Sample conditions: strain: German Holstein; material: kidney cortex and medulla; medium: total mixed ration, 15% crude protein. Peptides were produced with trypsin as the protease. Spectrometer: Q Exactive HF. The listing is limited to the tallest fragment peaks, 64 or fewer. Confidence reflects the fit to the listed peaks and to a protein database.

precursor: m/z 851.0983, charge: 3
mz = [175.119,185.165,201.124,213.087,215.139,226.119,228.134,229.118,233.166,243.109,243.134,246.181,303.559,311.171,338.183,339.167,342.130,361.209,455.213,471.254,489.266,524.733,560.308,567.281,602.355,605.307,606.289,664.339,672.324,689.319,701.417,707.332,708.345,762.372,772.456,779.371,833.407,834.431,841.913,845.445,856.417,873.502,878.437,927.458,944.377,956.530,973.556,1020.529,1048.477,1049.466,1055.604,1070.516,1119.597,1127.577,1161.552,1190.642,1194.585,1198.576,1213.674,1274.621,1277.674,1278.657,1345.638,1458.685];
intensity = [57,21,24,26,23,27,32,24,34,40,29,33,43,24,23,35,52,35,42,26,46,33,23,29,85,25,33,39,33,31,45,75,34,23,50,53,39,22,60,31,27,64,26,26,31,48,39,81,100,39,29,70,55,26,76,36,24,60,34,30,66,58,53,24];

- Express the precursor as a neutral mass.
  From (m/z − 1.00728) × 3 we get 2550.273 Da.

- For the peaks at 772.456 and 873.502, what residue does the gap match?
  Observed 101.046, residue mass 101.048, matched to threonine (T).

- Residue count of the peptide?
  Residue count: 24.

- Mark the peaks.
  y2 (246.181) | y3 (361.209) | y4 (489.266) | y5 (602.355) | y6 (701.417) | y7 (772.456) | y8 (873.502) | y9 (1020.529) | y10 (1119.597) | y10²⁺ (560.308) | y11 (1190.642) | y12 (1277.674) | b6 (606.289) | b7 (707.332) | b10²⁺ (524.733) | b11 (1161.552) | b12 (1274.621) | y4-H2O (471.254) | y10-CH4SO (1055.604) | y12-CH4SO (1213.674) | b7-H2O (689.319) | b13-H2O²⁺ (672.324) | b14-NH3²⁺ (708.345) | b23-NH3²⁺ (1194.585) | int(LS) (201.124) | int(PD) (213.087) | int(EL-CO) (215.139) | int(EL) (243.134) | int(PDE) (342.130) | int(PDEL) (455.213)

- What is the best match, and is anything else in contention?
  GGFKDTTPDELLSAVM(ox)TAVLQDVK - 0.90

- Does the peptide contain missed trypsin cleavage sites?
  Yes, 1: after K4.